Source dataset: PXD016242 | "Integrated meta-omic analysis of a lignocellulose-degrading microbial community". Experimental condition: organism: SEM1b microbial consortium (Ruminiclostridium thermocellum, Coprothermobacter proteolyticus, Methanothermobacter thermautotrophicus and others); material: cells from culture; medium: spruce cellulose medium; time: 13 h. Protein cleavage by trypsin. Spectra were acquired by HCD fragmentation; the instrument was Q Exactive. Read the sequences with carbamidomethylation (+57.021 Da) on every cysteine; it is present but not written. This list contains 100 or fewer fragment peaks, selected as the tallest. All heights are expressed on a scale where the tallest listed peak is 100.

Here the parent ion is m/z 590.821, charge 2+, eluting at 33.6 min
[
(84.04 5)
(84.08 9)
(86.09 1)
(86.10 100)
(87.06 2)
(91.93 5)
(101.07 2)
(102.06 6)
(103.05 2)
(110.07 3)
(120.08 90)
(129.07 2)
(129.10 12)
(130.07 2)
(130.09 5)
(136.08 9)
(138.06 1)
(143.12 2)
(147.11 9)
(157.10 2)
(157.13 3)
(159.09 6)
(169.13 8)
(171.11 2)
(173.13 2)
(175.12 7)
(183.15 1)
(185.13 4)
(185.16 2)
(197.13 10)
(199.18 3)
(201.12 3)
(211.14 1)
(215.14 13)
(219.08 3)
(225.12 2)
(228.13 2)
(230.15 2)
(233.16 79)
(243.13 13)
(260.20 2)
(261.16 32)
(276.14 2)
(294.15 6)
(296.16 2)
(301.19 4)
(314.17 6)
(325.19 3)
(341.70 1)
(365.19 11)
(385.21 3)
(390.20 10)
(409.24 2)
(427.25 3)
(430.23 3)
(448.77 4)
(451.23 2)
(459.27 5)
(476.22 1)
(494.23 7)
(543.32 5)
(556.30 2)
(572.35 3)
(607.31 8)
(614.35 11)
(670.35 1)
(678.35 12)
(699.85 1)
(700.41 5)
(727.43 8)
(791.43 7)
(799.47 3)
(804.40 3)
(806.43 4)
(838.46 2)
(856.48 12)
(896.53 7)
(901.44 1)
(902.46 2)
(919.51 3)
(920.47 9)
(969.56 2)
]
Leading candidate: FLEIALEAM(+15.99)K
Assignment confidence: firm, 99%
Also possible: none in contention
PTMs: oxidation on M9; Intensity explained: 79%; Backbone bonds with an ion: 8 of 9; From protein: Metal dependent phosphohydrolase (Cthe_0145, A3DBQ7); Organism: Acetivibrio thermocellus
Marked peaks: y1+ at 147.11 | y2+ at 294.15 | y3+ at 365.19 | y4+ at 494.23 | y5+ at 607.31 | y6+ at 678.35 | y7+ at 791.43 | y8+ at 920.47 | b2+ at 261.16 | b3+ at 390.20 | y1-H2O+ at 129.10 | y1-NH3+ at 130.09 | y2-CH4SO+ at 230.15 | y2-H2O+ at 276.14 | y3-CH4SO+ at 301.19 | y4-CH4SO+ at 430.23 | y4-H2O+ at 476.22 | y5-CH4SO+ at 543.32 | y6-CH4SO+ at 614.35 | y7-CH4SO+ at 727.43 | y8-CH4SO+ at 856.48 | y8-H2O+ at 902.46 | y9-CH4SO+ at 969.56 | a2+ at 233.16 | int IA-CO at 157.13 | int IA at 185.13 | int LE-CO at 215.14 | int AM(+15.99) at 219.08 | int LE-H2O at 225.12 | int LE at 243.13 | int EIA-H2O at 296.16 | int EIA at 314.17 | int ALEA at 385.21 | int LEIA at 427.25 | imm(E-H2O) at 84.04 | imm(K-NH3) at 84.08 | imm(L/I) at 86.10 | imm(E) at 102.06 | imm(F) at 120.08
Likely also present: LGIPVQLGGGIR, charge 2, m/z 590.36; its peaks: b2+ at 171.11 | y1+ at 175.12 | y5+ at 459.27 | y6+ at 572.35 | y7+ at 700.41 | y8+ at 799.47 | y9+ at 896.53